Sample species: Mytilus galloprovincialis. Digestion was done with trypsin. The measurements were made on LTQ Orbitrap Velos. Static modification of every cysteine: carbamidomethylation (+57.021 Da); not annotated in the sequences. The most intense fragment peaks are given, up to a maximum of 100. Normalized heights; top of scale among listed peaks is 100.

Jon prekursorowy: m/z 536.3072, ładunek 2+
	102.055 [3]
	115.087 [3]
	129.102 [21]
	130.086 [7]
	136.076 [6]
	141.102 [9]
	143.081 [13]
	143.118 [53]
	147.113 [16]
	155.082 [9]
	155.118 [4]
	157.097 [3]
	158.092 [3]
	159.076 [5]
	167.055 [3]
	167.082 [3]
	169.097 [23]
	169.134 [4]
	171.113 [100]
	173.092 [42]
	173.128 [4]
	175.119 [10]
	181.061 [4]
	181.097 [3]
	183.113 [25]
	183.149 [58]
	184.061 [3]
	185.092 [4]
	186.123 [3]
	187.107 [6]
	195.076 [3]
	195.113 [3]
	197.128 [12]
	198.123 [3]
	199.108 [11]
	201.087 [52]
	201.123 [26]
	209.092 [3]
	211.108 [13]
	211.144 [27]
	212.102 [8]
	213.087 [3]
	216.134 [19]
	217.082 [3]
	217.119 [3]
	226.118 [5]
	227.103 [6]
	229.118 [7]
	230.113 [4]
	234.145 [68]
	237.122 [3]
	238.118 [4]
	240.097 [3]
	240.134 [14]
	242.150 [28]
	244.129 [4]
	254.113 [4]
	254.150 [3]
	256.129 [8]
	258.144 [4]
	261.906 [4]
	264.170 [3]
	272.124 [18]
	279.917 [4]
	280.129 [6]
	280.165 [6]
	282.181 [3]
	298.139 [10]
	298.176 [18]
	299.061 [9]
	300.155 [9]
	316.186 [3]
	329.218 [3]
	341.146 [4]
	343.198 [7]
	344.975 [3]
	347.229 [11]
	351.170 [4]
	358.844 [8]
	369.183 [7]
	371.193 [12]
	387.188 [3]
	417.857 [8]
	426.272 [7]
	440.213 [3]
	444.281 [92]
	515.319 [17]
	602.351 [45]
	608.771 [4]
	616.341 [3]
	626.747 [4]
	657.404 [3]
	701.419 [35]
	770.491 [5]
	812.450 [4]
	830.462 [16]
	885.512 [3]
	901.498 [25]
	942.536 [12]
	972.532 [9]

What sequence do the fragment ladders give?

Precursor neutral mass is 1070.600 Da (m/z 536.3072, charge state 2+).

y ladder (C-terminus first), start = water + proton (19.018):
y1 147.113: +128.095 = K
y2 234.145: +87.032 = S
y3 347.229: +113.084 = L/I
y4 444.281: +97.052 = P
y5 515.319: +71.038 = A
y6 602.351: +87.032 = S
y7 701.419: +99.068 = V
y8 830.462: +129.043 = E
y9 901.498: +71.036 = A
y10 972.532: +71.034 = A
Difference between MH+ and the last y ion: 99.08 = V

From the N-terminus, the b series, with one proton (1.007) as its origin:
b2 171.113: +170.106 = a gap, perhaps A + V, or G + L/I
b3 242.150: +71.037 = A
b4 371.193: +129.043 = E

matched_peptide = VAAEVSAPLSK; calculated_mass = 1070.597 Da. Telling L from I takes more than these masses.

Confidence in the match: confident, 99%
Assigned peaks:
y1: 147.113
y2: 234.145
y3: 347.229
y4: 444.281
y5: 515.319
y6: 602.351
y7: 701.419
y8: 830.462
y9: 901.498
y10: 972.532
b2: 171.113
b3: 242.150
b4: 371.193
y1-18: 129.102
y1-17: 130.086
y2-18: 216.134
y2-17: 217.119
y3-18: 329.218
y4-18: 426.272
y8-18: 812.450
a2: 143.118
a4: 343.198
internal-AA-28: 115.087
internal-AP-28: 141.102
internal-AA: 143.081
internal-SA: 159.076
internal-AP: 169.097
internal-AE-28: 173.092
internal-LS-28: 173.128
internal-LS-18: 183.113
internal-PL-28: 183.149
internal-VS: 187.107
internal-AE: 201.087
internal-LS: 201.123
internal-EV-18: 211.108
internal-PL: 211.144
internal-EV: 229.118
internal-SAP-18: 238.118
internal-VSA-18: 240.134
internal-AAE-18: 254.113
internal-SAP: 256.129
internal-VSA: 258.144
internal-AAE: 272.124
internal-PLS-18: 280.165
internal-APL: 282.181
internal-PLS: 298.176
internal-AEV: 300.155
internal-AEVS: 387.188
imm E: 102.055